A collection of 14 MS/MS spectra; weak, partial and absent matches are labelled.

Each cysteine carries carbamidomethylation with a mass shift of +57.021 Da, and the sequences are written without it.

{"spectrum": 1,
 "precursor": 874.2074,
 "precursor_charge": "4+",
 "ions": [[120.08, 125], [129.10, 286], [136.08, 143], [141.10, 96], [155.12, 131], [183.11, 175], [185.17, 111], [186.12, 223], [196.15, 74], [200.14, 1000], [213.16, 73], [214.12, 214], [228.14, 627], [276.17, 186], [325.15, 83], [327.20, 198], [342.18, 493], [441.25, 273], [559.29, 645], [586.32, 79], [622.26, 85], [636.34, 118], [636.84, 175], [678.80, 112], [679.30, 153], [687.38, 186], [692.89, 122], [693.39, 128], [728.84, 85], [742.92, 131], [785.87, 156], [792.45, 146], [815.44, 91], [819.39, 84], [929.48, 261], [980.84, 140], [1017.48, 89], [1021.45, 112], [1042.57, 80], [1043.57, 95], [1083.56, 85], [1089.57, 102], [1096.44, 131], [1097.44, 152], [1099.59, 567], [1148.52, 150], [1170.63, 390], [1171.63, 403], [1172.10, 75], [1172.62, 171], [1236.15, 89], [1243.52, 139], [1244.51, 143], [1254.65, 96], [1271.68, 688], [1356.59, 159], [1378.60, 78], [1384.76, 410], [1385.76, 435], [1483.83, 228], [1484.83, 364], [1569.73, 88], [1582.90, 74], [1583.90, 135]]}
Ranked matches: not identified
Neutral mass: 3492.800 Da

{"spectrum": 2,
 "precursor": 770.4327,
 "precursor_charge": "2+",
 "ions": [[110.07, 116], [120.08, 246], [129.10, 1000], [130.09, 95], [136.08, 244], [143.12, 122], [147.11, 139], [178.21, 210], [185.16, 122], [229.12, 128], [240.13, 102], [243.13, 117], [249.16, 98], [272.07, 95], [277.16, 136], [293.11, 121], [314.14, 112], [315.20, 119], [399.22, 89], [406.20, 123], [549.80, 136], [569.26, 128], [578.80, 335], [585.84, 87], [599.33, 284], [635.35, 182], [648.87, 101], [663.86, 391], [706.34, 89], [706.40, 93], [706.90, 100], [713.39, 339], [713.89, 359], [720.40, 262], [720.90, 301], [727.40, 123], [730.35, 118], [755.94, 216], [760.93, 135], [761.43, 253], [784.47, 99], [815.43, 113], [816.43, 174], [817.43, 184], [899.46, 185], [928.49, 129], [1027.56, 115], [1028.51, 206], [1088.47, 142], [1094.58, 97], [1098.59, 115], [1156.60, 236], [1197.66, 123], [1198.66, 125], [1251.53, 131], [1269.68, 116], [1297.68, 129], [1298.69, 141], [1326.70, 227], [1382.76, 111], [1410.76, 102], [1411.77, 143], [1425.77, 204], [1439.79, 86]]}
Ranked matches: no peptide assigned
Neutral mass: 1538.851 Da

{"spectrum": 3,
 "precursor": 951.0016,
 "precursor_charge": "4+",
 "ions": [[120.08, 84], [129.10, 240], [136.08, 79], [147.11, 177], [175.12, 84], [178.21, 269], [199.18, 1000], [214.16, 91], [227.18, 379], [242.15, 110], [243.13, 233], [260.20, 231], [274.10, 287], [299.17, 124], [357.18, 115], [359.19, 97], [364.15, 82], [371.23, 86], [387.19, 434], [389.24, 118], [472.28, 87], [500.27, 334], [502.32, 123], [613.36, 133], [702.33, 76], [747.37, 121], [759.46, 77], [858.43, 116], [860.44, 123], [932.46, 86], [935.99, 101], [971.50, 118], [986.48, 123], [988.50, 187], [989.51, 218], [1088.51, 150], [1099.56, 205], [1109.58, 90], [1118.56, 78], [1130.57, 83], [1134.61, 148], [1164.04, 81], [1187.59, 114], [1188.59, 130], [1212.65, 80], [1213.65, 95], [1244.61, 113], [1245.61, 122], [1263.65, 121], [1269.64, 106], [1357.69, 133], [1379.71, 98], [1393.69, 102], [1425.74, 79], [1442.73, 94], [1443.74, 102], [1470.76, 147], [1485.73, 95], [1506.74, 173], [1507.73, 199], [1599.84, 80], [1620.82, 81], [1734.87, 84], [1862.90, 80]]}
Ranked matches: no reliable match
Neutral mass: 3799.977 Da

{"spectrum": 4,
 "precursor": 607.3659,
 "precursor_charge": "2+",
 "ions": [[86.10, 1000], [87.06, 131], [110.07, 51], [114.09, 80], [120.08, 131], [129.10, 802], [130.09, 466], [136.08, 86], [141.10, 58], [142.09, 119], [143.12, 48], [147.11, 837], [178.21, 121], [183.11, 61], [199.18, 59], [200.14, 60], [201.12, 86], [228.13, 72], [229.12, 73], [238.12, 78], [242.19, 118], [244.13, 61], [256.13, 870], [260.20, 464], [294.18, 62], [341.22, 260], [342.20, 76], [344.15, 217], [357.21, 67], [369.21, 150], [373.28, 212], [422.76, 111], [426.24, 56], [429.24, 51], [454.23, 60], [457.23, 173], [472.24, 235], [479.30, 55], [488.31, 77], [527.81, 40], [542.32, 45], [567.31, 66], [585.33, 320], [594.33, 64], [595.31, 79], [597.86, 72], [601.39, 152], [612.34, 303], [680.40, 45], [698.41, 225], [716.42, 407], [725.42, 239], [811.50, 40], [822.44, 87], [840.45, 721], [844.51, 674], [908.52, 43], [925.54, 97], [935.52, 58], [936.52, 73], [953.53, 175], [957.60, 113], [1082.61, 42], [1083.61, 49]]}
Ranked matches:
- KELNQINILK via the M+1 peak (prob. 0.75)
- KELNQIN(deam)ILK (prob. 0.15)
The extra dalton could be deamidation or an isotope peak.
Neutral mass: 1212.717 Da (M+1 peak)
Interpreted peaks (best match):
147.11,y1
260.20,y2
373.28,y3
953.53,b8
129.10,y1-H2O
130.09,y1-NH3
242.19,y2-H2O
935.52,b8-H2O
936.52,b8-NH3
925.54,a8
597.86,parent-H2O^2
341.22,INI internal
86.10,L/I immonium
87.06,N immonium

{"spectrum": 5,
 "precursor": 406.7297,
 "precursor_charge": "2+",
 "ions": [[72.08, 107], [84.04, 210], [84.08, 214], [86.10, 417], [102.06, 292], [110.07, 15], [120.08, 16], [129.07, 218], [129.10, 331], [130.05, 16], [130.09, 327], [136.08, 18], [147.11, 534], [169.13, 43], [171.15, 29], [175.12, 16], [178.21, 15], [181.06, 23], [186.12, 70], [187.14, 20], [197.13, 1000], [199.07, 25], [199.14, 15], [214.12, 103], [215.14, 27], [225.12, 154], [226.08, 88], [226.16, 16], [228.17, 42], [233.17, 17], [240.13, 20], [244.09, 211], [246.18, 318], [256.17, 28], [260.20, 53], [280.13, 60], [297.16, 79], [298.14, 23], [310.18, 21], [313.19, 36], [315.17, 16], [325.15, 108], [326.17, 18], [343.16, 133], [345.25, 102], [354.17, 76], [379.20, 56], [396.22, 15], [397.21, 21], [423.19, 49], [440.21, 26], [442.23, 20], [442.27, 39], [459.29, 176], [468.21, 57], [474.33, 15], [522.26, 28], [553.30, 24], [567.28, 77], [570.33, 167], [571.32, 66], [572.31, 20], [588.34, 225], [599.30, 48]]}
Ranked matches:
- (pyro)-EIENVVK (prob. 0.99)
Matched intensity: 84%
Neutral mass: 811.445 Da
Interpreted peaks:
147.11,y1
246.18,y2
345.25,y3
459.29,y4
588.34,y5
225.12,b2
354.17,b3
468.21,b4
567.28,b5
129.10,y1-H2O
130.09,y1-NH3
228.17,y2-H2O
442.27,y4-NH3
570.33,y5-H2O
84.04,a1
197.13,a2
326.17,a3
440.21,a4
171.15,VV-CO internal
186.12,NV-CO internal
199.14,VV internal
214.12,NV internal
226.08,EN-H2O internal
244.09,EN internal
313.19,NVV internal
325.15,ENV-H2O internal
343.16,ENV internal
442.23,ENVV internal
72.08,V immonium
84.08,K-NH3 immonium
86.10,L/I immonium
102.06,E immonium

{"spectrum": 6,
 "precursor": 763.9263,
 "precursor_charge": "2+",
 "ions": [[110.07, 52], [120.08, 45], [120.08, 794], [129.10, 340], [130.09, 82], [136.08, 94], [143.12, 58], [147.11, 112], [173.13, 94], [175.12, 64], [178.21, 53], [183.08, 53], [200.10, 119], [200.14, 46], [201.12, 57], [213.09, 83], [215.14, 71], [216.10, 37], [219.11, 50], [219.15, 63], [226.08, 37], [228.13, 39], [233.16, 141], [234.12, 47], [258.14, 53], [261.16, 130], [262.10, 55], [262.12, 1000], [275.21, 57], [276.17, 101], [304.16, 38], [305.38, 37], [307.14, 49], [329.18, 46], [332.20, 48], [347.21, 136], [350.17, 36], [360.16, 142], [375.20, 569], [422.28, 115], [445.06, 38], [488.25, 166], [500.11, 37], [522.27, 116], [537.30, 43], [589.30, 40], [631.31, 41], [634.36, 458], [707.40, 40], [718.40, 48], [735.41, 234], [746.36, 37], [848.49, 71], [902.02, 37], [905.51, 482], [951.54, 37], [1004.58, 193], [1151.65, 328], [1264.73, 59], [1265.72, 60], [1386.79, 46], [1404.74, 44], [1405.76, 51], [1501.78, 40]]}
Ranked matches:
- (ac)-AFIFVGITPDFKK via the M+2 peak (prob. 0.90)
Matched intensity: 47%
Neutral mass: 1525.838 Da (M+2 peak)
Interpreted peaks:
147.11,y1
275.21,y2
422.28,y3
537.30,y4
634.36,y5
735.41,y6
848.49,y7
905.51,y8
1004.58,y9
1151.65,y10
1264.73,y11
129.10,y1-H2O
130.09,y1-NH3
304.16,FVG internal
360.16,PDF internal
488.25,PDFK internal
120.08,F immonium
1265.72,y11 iso1

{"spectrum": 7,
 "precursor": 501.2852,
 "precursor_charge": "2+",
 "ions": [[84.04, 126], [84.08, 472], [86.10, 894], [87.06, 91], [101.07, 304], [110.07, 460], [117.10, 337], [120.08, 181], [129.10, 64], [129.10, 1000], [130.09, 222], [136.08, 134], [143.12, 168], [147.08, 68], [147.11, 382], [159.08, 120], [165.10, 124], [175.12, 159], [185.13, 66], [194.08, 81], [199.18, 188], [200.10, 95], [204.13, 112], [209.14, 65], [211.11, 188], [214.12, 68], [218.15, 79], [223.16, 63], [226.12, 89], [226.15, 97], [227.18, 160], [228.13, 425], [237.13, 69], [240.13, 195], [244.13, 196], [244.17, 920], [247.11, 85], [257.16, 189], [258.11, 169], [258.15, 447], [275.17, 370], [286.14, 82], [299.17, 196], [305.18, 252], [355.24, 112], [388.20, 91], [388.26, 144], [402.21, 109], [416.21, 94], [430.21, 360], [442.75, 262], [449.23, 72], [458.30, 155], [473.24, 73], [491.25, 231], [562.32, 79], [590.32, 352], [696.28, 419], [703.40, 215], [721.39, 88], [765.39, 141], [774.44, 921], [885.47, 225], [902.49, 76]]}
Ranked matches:
- INALISQN(deam)K (prob. 0.85)
- INALISQ(deam)NK (prob. 0.05)
- INALISN(deam)QK (prob. 0.05)
Matched intensity: 41%
Neutral mass: 1000.556 Da
Interpreted peaks (best match):
147.11,y1
590.32,y5
703.40,y6
774.44,y7
228.13,b2
299.17,b3
129.10,y1-H2O
130.09,y1-NH3
244.13,y2-H2O
211.11,b2-NH3
84.04,Q-NH3 immonium
84.08,K-NH3 immonium
86.10,L/I immonium
87.06,N immonium
101.07,Q immonium

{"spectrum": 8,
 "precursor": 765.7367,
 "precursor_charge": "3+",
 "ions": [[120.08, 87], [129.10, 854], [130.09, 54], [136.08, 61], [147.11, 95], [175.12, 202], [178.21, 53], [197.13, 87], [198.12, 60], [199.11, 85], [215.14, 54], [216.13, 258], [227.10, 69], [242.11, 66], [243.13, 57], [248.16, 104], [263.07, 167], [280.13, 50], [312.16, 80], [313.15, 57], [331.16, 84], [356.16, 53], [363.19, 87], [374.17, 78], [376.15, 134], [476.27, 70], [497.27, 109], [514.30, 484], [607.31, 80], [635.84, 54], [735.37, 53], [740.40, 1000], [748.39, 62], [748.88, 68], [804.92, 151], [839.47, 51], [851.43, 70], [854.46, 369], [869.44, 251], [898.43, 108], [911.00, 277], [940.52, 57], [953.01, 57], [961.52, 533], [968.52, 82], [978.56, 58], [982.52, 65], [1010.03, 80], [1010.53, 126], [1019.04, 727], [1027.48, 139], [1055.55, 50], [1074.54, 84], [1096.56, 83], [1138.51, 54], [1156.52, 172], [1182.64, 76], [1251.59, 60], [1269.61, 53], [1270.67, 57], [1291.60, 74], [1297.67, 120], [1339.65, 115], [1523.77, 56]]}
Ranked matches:
- (ac)-SKDTIVLRGGENIEPEPLER via the M+1 peak (prob. 0.99)
Matched intensity: 56%
Neutral mass: 2294.188 Da (M+1 peak)
Interpreted peaks:
175.12,y1
514.30,y4
740.40,y6
869.44,y7
982.52,y8
1096.56,y9
1339.65,y12
748.39,y13^2
804.92,y14^2
854.46,y15^2
911.00,y16^2
961.52,y17^2
1019.04,y18^2
497.27,y4-NH3
851.43,y7-H2O
953.01,y17-NH3^2
1010.03,y18-H2O^2
1010.53,y18-NH3^2
197.13,TI-H2O internal
199.11,EP-CO internal
215.14,TI internal
227.10,EP internal
243.13,IE internal
748.88,y13^2 iso1

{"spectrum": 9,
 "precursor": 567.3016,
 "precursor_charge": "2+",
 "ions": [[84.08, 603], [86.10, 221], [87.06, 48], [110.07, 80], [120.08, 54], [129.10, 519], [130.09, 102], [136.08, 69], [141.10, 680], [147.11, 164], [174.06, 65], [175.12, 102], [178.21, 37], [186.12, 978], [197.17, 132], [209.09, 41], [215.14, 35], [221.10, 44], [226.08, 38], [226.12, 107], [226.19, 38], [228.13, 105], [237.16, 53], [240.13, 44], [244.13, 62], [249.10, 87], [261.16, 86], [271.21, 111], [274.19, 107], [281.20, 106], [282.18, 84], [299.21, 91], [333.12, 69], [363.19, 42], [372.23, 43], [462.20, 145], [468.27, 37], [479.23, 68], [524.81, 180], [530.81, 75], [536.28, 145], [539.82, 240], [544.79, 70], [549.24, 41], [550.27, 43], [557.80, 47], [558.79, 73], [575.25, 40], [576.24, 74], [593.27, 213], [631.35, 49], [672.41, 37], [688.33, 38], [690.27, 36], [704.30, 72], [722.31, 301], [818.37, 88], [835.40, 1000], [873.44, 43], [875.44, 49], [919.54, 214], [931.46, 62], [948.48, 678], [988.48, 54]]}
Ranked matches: no peptide assigned
Neutral mass: 1132.589 Da

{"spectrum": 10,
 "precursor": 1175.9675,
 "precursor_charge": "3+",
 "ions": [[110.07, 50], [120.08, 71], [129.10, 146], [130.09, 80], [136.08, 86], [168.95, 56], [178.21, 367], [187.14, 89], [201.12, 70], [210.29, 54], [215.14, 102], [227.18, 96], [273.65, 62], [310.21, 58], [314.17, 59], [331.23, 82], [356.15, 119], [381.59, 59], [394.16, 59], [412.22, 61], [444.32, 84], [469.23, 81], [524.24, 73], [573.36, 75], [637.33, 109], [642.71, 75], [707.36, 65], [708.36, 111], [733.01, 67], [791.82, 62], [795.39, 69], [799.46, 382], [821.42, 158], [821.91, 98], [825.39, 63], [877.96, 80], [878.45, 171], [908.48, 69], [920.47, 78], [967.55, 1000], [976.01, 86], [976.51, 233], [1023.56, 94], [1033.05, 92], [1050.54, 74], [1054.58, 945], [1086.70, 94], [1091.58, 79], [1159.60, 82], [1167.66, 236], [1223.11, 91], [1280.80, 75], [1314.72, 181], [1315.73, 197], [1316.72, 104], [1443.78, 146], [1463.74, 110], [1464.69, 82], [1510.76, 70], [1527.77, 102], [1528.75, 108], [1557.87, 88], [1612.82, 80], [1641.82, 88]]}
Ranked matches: no peptide assigned
Neutral mass: 3524.881 Da

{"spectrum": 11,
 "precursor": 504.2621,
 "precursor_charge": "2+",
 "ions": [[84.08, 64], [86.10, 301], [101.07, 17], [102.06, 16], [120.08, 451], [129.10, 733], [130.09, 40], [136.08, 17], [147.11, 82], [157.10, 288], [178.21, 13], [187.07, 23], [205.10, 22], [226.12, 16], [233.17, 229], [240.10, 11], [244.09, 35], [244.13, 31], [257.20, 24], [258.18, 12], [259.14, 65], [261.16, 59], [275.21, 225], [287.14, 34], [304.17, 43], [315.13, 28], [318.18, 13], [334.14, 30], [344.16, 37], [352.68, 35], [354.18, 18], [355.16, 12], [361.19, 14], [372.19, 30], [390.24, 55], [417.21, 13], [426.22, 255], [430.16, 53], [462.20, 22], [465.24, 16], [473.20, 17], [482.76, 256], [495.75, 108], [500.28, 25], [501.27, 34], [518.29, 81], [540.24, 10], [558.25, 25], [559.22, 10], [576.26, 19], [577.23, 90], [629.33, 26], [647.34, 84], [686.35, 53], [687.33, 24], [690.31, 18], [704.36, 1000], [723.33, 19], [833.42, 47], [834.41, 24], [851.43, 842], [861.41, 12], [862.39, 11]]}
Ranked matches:
- (ac)-LFGEQDKK via the M+1 peak (prob. 0.90)
Matched intensity: 77%
Neutral mass: 1006.510 Da (M+1 peak)
Interpreted peaks:
147.11,y1
275.21,y2
390.24,y3
518.29,y4
647.34,y5
704.36,y6
352.68,y6^2
851.43,y7
426.22,y7^2
129.10,y1-H2O
130.09,y1-NH3
257.20,y2-H2O
258.18,y2-NH3
500.28,y4-H2O
501.27,y4-NH3
629.33,y5-H2O
686.35,y6-H2O
687.33,y6-NH3
833.42,y7-H2O
834.41,y7-NH3
417.21,y7-H2O^2
187.07,GE internal
205.10,FG internal
244.09,QD internal
244.13,DK internal
315.13,GEQ internal
334.14,FGE internal
372.19,QDK internal
430.16,GEQD internal
462.20,FGEQ internal
84.08,K-NH3 immonium
86.10,L/I immonium
101.07,Q immonium
102.06,E immonium
120.08,F immonium

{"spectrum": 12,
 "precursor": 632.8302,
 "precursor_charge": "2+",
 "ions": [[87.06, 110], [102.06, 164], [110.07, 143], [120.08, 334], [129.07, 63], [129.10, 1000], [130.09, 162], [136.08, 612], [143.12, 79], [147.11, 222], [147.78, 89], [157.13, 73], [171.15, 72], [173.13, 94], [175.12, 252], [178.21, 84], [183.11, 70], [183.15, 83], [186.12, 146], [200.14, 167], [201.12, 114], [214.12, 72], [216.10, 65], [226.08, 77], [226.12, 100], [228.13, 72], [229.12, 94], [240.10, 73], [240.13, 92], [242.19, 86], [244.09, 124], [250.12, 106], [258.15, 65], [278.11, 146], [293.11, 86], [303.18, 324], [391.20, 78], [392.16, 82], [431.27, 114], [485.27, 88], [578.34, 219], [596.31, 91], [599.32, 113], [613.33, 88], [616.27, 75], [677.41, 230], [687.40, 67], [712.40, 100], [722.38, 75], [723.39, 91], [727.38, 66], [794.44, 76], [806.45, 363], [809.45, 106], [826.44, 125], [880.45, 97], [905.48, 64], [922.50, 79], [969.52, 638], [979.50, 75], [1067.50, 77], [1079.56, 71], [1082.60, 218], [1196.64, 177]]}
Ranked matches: unidentified
Neutral mass: 1263.646 Da

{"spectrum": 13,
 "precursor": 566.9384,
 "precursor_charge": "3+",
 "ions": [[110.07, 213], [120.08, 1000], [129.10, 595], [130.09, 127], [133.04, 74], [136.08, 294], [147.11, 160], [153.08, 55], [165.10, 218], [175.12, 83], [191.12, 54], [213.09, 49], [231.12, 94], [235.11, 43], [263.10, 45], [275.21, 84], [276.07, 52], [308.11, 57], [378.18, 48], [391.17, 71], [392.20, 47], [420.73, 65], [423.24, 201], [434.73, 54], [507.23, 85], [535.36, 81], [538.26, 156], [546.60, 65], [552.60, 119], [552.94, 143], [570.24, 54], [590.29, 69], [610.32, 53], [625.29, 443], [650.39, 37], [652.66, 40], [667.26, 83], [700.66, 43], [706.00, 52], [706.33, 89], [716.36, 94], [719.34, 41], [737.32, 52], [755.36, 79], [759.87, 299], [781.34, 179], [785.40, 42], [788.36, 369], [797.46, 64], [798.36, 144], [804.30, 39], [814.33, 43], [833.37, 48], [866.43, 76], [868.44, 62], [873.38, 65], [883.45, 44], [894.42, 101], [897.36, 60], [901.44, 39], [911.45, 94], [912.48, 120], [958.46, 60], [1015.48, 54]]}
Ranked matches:
- (ac)-HSRYPGGLYSDTFR via the M+1 peak (prob. 0.99)
Matched intensity: 43%
Neutral mass: 1697.793 Da (M+1 peak)
Interpreted peaks:
175.12,y1
423.24,y3
538.26,y4
625.29,y5
788.36,y6
901.44,y7
958.46,y8
1015.48,y9
716.36,y12^2
759.87,y13^2
110.07,H immonium
120.08,F immonium
136.08,Y immonium

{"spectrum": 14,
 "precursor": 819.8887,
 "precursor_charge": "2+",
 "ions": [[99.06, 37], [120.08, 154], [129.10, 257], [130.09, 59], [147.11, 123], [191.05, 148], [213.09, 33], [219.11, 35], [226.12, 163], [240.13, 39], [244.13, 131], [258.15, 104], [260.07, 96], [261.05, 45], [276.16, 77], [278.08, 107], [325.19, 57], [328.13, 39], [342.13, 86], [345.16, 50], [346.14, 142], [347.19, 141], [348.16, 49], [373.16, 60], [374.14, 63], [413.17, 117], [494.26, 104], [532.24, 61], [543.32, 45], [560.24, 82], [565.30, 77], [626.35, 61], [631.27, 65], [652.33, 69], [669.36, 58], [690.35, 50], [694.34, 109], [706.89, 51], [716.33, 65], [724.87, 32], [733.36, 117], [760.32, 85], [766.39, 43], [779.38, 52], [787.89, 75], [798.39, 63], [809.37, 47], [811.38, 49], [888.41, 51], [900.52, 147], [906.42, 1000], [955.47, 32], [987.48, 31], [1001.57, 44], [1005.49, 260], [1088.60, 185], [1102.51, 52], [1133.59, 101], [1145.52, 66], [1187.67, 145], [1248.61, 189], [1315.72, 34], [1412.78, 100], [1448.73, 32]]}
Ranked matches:
- (ac)-M(ox)SIDKVPDEAFAEK via the M+1 peak (prob. 0.99)
Matched intensity: 56%
Neutral mass: 1637.763 Da (M+1 peak)
Interpreted peaks:
147.11,y1
276.16,y2
347.19,y3
494.26,y4
565.30,y5
694.34,y6
809.37,y7
906.42,y8
1005.49,y9
1133.59,y10
1248.61,y11
1448.73,y13
724.87,y13^2
129.10,y1-H2O
130.09,y1-NH3
258.15,y2-H2O
888.41,y8-H2O
987.48,y9-H2O
213.09,b2-CH4SO
219.11,AF internal
244.13,DK internal
342.13,PDE internal
348.16,EAF internal
413.17,PDEA internal
560.24,PDEAF internal
631.27,PDEAFA internal
120.08,F immonium

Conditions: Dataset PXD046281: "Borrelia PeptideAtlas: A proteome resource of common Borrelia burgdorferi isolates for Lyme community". Sample: Borreliella burgdorferi.